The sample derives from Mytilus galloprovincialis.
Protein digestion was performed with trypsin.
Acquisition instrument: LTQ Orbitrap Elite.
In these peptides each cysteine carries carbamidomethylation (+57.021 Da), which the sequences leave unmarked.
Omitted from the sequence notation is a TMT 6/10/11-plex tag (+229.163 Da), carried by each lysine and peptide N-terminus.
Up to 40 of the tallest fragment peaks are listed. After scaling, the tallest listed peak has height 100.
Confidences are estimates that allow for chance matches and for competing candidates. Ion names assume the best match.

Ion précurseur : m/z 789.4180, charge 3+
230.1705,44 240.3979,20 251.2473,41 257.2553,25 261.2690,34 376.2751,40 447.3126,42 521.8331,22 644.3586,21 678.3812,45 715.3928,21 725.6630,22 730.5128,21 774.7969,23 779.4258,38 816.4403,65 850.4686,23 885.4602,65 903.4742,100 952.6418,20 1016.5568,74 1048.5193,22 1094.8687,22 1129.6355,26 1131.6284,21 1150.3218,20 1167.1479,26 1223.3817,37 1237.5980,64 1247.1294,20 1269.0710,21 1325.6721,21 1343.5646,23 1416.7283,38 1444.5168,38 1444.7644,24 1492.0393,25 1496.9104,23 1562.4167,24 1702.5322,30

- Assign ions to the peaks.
  y1 +K = 376.2751 | y2 +A = 447.3126 | y4 +CA = 678.3812 | y5 +T = 779.4258 | y6 +A = 850.4686 | y11 = 1237.5980 | b5 = 644.3586 | b6 +A = 715.3928 | b7 +T = 816.4403 | b8 +S = 903.4742 | b9 +I = 1016.5568 | b10 +I = 1129.6355 | y8-H2O = 1048.5193 | b8-H2O = 885.4602 | whole tag = 230.1705

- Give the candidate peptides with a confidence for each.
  {"ATQGGATSIIGGGDTATCAAK": "99%"}

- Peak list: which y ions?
  y1, y2, y4, y5, y6 and y11.

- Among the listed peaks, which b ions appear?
  b5, b6, b7, b8, b9 and b10.

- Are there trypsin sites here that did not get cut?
  No missed sites.

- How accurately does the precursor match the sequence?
  The error is +0.4 ppm, given a calculated m/z of 789.4177.